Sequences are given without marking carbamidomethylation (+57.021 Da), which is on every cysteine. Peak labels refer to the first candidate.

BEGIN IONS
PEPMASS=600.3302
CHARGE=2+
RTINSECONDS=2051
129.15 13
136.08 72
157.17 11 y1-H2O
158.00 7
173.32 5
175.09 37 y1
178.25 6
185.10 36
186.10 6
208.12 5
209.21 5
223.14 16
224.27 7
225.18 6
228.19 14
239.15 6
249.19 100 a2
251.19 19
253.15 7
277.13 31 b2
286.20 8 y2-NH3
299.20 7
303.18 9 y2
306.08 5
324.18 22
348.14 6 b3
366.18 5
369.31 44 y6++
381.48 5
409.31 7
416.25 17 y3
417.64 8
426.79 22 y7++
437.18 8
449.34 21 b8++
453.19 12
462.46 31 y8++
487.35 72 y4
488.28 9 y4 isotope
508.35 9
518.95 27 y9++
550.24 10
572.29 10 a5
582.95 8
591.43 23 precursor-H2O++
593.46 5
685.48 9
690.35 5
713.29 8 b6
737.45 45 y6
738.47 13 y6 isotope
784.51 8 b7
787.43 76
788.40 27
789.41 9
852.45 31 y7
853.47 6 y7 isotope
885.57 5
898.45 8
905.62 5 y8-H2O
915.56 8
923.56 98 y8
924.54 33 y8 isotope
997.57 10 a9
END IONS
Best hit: YIADHIAIQR, near certain, 99%
Modified residues: none
Molecular formula: C54H86N16O15
Precursor error: -0.0 ppm
Matched intensity: 60%
Bond coverage: 8 of 9
Source protein: Flavin-containing monooxygenase FMO (MSMEI_1641, I7FGZ2)
Protein positions: 398-407

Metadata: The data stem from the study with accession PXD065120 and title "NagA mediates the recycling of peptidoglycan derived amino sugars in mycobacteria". Species: Mycolicibacterium smegmatis. Sample conditions: material: whole cells; medium: Middlebrook 7H9; time: mid-exponential phase (OD600 0.8); genotype: wild type. Digestion protease: trypsin. The instrument in this experiment was Orbitrap Fusion. Expect fragment mass errors of up to 0.5 m/z.